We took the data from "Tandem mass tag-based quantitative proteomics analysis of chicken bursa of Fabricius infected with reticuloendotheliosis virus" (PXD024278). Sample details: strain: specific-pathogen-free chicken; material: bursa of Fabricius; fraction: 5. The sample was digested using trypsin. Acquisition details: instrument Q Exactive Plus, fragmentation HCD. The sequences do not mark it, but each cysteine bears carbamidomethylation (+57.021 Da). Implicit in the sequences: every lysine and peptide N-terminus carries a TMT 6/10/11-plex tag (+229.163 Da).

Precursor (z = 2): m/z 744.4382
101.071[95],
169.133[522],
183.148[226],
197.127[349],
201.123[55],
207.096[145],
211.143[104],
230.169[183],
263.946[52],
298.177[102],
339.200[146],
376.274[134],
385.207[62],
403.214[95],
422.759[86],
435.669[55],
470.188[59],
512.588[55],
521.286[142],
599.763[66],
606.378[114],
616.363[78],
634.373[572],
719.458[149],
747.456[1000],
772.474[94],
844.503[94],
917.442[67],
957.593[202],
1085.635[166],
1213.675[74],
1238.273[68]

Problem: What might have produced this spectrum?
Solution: {"FGSLLPIQPVTS": "very strong"}

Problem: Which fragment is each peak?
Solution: 101.071 Imm-Q, 169.133 int PV-CO, 183.148 int LP-CO, 197.127 int PV, 201.123 int SL, 207.096 y2, 211.143 int LP, 230.169 cleaved tag, 339.200 int PIQ, 385.207 y4-H2O, 403.214 y4, 521.286 b3, 606.378 a4, 616.363 b4-H2O, 634.373 b4, 719.458 a5, 747.456 b5, 844.503 b6, 957.593 b7, 1085.635 b8